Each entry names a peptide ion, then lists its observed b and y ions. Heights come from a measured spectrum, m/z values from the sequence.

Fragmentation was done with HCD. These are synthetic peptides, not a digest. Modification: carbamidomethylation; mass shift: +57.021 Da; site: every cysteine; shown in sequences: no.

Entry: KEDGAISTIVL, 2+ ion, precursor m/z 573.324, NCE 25
(132.102, 13%) y1; (231.170, 42%) y2; (344.254, 1%) y3; (401.701, 5%) b8^2+; (458.243, 17%) b9^2+; (501.230, 3%) b5
(507.777, 11%) b10^2+; (532.334, 1%) y5; (614.314, 10%) b6; (701.346, 3%) b7; (802.394, 31%) b8; (915.478, 100%) b9
(1014.547, 27%) b10

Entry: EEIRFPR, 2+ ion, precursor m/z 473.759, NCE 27
(175.119, 38%) y1; (259.092, 5%) b2; (272.172, 12%) y2; (288.174, 2%) y4^2+; (344.716, 100%) y5^2+; (409.238, 21%) y6^2+
(419.240, 20%) y3; (528.278, 6%) b4; (675.346, 4%) b5

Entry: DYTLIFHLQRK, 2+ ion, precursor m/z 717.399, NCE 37
(147.113, 2%) y1; (279.098, 63%) b2; (303.214, 9%) y2; (341.211, 13%) y5^2+; (380.145, 81%) b3; (414.746, 13%) y6^2+
(431.272, 17%) y3; (471.288, 9%) y7^2+; (493.229, 12%) b4; (527.830, 6%) y8^2+; (544.357, 31%) y4; (578.353, 6%) y9^2+
(606.313, 3%) b5; (659.885, 2%) y10^2+; (681.415, 53%) y5; (828.484, 100%) y6; (890.441, 2%) b7; (941.568, 53%) y7
(1054.652, 23%) y8; (1155.700, 16%) y9

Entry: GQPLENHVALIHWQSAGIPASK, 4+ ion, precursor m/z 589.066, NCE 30
(147.113, 5%) y1; (186.087, 30%) b2; (234.145, 10%) y2; (402.235, 32%) y4; (522.777, 1%) y10^2+; (572.340, 4%) y6
(591.307, 14%) y11^2+; (647.849, 1%) y12^2+; (653.346, 8%) y18^3+; (655.354, 1%) b12^2+; (691.041, 12%) y19^3+; (704.391, 3%) y13^2+
(723.392, 100%) y20^3+; (730.409, 14%) y8; (739.909, 16%) y14^2+; (789.444, 7%) y15^2+; (857.973, 3%) y16^2+; (858.468, 12%) y9
(914.995, 4%) y17^2+; (979.516, 5%) y18^2+; (1044.547, 7%) y10

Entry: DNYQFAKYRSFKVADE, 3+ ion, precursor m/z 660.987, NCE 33
(148.060, 26%) y1; (230.077, 100%) b2; (263.087, 35%) y2; (334.124, 10%) y3; (393.140, 23%) b3; (433.193, 6%) y4
(521.199, 7%) b4; (557.780, 25%) y9^2+; (621.828, 14%) y10^2+; (657.346, 54%) y11^2+; (708.356, 5%) y6; (730.880, 83%) y12^2+
(774.883, 11%) b12^2+; (794.910, 61%) y13^2+; (824.418, 9%) b13^2+; (859.936, 16%) b14^2+; (876.441, 51%) y14^2+; (917.450, 6%) b15^2+
(1114.553, 8%) y9; (1313.685, 5%) y11; (1460.753, 3%) y12

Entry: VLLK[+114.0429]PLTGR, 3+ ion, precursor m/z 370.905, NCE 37
(175.119, 16%) y1; (213.160, 18%) b2; (232.140, 9%) y2; (272.166, 4%) y5^2+; (333.188, 32%) y3; (446.272, 20%) y4
(543.325, 100%) y5; (785.463, 4%) y6

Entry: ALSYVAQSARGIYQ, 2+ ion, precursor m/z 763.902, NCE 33
(147.076, 4%) y1; (185.128, 36%) b2; (272.160, 34%) b3; (310.140, 12%) y2; (435.224, 9%) b4; (534.292, 6%) b5
(552.793, 2%) b11^2+; (605.329, 4%) b6; (636.346, 8%) y5; (707.383, 12%) y6; (794.416, 29%) y7; (922.474, 40%) y8
(993.511, 100%) y9; (1047.558, 10%) b10; (1092.580, 39%) y10; (1104.580, 13%) b11; (1217.664, 23%) b12; (1255.643, 8%) y11
(1342.675, 17%) y12; (1380.727, 5%) b13

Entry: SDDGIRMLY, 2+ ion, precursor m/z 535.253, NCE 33
(182.081, 64%) y1; (203.066, 50%) b2; (295.165, 9%) y2; (318.093, 11%) b3; (322.654, 12%) b6^2+; (375.115, 8%) b4
(388.174, 3%) b7^2+; (582.307, 47%) y4; (644.300, 36%) b6; (695.391, 14%) y5; (752.412, 78%) y6; (775.340, 41%) b7
(867.439, 100%) y7; (888.424, 39%) b8; (982.466, 13%) y8

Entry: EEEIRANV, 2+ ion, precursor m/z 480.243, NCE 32
(118.086, 18%) y1; (232.129, 4%) y2; (259.092, 17%) b2; (459.267, 67%) y4; (572.352, 64%) y5; (701.394, 100%) y6
(830.437, 16%) y7; (842.400, 5%) b7

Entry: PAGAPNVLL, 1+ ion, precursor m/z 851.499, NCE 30
(169.097, 7%) b2; (226.119, 26%) b3; (297.156, 66%) b4; (394.208, 7%) b5; (508.251, 32%) b6; (555.350, 100%) y5
(607.320, 90%) b7; (720.404, 38%) b8

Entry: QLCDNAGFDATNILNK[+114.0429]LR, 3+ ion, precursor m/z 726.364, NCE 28
(175.119, 16%) y1; (242.150, 12%) b2; (288.203, 17%) y2; (379.238, 7%) y5^2+; (402.181, 4%) b3; (435.780, 4%) y6^2+
(492.801, 5%) y7^2+; (517.208, 2%) b4; (530.341, 14%) y3; (543.325, 6%) y8^2+; (578.844, 3%) y9^2+; (631.250, 5%) b5
(636.357, 4%) y10^2+; (644.384, 63%) y4; (702.288, 13%) b6; (709.891, 4%) y11^2+; (738.402, 12%) y12^2+; (757.468, 100%) y5
(759.309, 8%) b7; (773.920, 7%) y13^2+; (830.942, 3%) y14^2+; (870.552, 23%) y6; (888.455, 4%) y15^2+; (906.377, 3%) b8
(968.471, 9%) y16^2+; (984.595, 28%) y7; (1021.404, 7%) b9; (1025.013, 1%) y17^2+; (1085.643, 15%) y8; (1092.442, 3%) b10
(1156.680, 5%) y9; (1193.489, 1%) b11; (1271.707, 6%) y10; (1307.532, 3%) b12; (1418.775, 1%) y11; (1475.797, 2%) y12

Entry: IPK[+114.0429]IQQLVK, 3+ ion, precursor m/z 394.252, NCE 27
(147.113, 33%) y1; (211.144, 4%) b2; (227.145, 3%) b3^2+; (246.181, 23%) y2; (283.687, 2%) b4^2+; (347.716, 5%) b5^2+
(359.265, 17%) y3; (411.745, 4%) b6^2+; (453.282, 14%) b3; (485.806, 5%) y7^2+; (487.324, 18%) y4; (534.332, 100%) y8^2+
(566.366, 8%) b4; (615.382, 14%) y5; (694.425, 4%) b5; (728.466, 20%) y6; (822.483, 14%) b6; (935.567, 1%) b7
(970.604, 2%) y7